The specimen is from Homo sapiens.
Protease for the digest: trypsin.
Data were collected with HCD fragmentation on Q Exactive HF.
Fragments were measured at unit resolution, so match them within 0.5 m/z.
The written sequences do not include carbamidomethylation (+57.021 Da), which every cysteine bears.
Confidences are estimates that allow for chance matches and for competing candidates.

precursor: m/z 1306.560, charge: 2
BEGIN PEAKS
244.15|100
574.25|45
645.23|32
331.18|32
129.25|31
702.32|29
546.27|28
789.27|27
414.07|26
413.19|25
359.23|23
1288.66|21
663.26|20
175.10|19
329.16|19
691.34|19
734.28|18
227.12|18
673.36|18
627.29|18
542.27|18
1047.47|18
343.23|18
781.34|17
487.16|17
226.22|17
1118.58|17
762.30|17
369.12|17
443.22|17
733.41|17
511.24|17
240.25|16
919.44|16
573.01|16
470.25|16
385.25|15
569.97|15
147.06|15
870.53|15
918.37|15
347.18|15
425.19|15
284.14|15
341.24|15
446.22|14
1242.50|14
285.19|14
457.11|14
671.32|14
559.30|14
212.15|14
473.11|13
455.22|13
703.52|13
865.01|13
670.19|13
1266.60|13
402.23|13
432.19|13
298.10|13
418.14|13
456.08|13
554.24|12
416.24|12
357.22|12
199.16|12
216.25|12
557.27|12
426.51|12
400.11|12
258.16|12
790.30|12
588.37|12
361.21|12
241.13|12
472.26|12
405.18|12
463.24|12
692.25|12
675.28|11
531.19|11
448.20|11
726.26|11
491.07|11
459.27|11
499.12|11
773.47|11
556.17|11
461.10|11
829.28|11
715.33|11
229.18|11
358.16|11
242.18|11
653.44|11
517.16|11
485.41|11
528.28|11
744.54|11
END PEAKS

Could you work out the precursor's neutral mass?
Take the m/z, subtract 1.00728, multiply what remains by 2, and you get 2611.105 Da.

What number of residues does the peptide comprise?
Its length is 26 residues.

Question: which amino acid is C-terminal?
K (lysine).

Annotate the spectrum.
[(147.06, "y1"), (244.15, "y2"), (359.23, "y3"), (487.16, "y4"), (574.25, "y5"), (702.32, "y7"), (789.27, "y8"), (918.37, "y9"), (1047.47, "y10"), (432.19, "b5"), (663.26, "b8"), (762.30, "b9"), (227.12, "y2-NH3"), (470.25, "y4-NH3"), (557.27, "y5-NH3"), (627.29, "y6-H2O"), (212.15, "b3-H2O"), (414.07, "b5-H2O"), (734.28, "a9"), (645.23, "y6 or b8-H2O"), (703.52, "y7+i"), (790.30, "y8+i")]

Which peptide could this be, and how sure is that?
ATGSDSSGVIDLTMDDEESGASQDPK
Reliability: very high, 99%